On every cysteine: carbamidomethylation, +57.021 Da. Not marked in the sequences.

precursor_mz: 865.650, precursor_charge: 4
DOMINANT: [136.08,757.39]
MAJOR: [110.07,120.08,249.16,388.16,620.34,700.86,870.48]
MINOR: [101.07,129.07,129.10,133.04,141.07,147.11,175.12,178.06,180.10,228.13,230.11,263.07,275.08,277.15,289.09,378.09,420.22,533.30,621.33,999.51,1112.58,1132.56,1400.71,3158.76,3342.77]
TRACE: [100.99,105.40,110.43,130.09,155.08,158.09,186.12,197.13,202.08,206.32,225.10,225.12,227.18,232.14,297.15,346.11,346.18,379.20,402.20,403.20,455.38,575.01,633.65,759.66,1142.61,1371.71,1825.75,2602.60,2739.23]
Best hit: IYCCGAGTAADTDM[+15.9949]TTQLISSNLELHSLSTGR, probability 0.90
Modified residues: oxidation on M14
Formula: C141H231N41O54S3
Matched intensity: 62%
Cleavages seen: 10 of 31
Source protein: Proteasome subunit beta type-7 (PSMB7, Q99436)
Organism: Homo sapiens
Residues the ladder does not order: I1-Y2, C3-I19, S20-L23, S29-T30
Explained peaks: 101.07 Imm-Q; 110.07 Imm-H; 129.07 internal-GA; 133.04 Imm-C(cam); 136.08 Imm-Y; 158.09 y1-NH3; 175.12 y1; 202.08 internal-SN; 225.10 internal-HS; 227.18 internal-LI; 228.13 internal-NL; 230.11 internal-TQ; 232.14 y2; 249.16 a2; 263.07 internal-DM[+15.9949]; 277.15 b2; 289.09 internal-CGA; 379.20 y7++; 402.20 internal-ISSN; 403.20 y4-NH3; 420.22 y4; 533.30 y5; 620.34 y6; 700.86 y13++; 757.39 y7; 870.48 y8; 999.51 y9; 1400.71 y13

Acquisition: The sample was obtained from Homo sapiens. The sample: strain: HUVEC (primary human umbilical vein endothelial cells); material: endothelial cells; treatment: interleukin 1-beta; extract: cytoplasmic fraction; method: Q Exactive, data-dependent acquisition, label-free. The method of fragmentation was HCD.